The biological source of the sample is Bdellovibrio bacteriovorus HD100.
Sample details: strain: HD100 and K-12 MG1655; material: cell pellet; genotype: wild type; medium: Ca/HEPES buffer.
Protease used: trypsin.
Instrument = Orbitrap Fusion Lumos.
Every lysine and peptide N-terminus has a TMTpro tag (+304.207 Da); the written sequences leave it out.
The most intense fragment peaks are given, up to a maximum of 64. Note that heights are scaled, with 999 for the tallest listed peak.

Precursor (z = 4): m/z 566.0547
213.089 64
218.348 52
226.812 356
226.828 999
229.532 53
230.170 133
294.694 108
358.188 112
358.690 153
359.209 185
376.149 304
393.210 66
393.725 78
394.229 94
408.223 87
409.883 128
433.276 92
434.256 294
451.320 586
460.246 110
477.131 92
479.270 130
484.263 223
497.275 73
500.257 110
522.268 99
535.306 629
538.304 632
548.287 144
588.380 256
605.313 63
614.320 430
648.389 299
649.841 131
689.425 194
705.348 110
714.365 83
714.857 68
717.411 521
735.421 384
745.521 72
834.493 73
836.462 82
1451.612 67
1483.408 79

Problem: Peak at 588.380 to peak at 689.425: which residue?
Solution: That is a gap of 101.045, so it matches threonine (T) (residue mass 101.048).

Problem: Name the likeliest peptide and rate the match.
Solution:
1. ETISVEAPYDYTHK (confidence 99%)

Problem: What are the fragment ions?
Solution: y1+ = 451.320 | y2+ = 588.380 | y2++ = 294.694 | y3+ = 689.425 | y5++ = 484.263 | y7++ = 614.320 | y7+++ = 409.883 | y8++ = 649.841 | y9++ = 714.365 | b1+ = 434.256 | b2+ = 535.306 | b3+ = 648.389 | b4+ = 735.421 | b5+ = 834.493 | y7-H2O++ = 605.313 | y9-H2O++ = 705.348 | b4-H2O+ = 717.411 | internal PYD = 376.149

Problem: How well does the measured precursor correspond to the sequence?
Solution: A theoretical m/z of 566.0541 puts the error at +1.1 ppm.

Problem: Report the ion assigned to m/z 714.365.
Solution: mz=714.365; ion=y9++; description=the last 9 residues (EAPYDYTHK), charge 2+

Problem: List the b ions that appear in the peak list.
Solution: b1, b2, b3, b4 and b5.

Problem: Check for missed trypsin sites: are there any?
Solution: None present.